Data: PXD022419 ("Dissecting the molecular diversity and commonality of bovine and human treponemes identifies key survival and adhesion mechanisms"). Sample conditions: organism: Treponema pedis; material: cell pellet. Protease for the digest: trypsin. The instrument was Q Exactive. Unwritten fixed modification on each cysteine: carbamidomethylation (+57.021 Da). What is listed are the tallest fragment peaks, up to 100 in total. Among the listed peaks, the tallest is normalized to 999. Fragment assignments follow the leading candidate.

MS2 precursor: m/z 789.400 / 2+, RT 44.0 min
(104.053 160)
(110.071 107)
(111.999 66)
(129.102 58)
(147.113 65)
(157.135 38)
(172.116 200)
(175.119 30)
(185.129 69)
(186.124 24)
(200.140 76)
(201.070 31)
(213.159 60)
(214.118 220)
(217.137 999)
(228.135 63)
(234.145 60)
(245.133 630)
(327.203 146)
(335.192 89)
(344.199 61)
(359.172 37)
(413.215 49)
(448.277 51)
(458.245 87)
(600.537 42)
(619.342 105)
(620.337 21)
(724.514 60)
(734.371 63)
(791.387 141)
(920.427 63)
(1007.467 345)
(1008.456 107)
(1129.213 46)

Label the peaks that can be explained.
104.053 is imm(M); 129.102 is y1-H2O; 147.113 is y1; 186.124 is VN-CO internal; 200.140 is NI-CO internal; 213.159 is LV internal; 214.118 is VN internal; 217.137 is a2; 228.135 is NI internal; 234.145 is y2; 245.133 is b2; 327.203 is LVN internal; 335.192 is y3; 344.199 is b3; 359.172 is y7-NH3++; 448.277 is y4; 458.245 is b4; 619.342 is y6; 734.371 is y7; 791.387 is y8; 920.427 is y9; 1007.467 is y10

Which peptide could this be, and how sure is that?
MLVNISEGDGNLTSK (confidence 99%)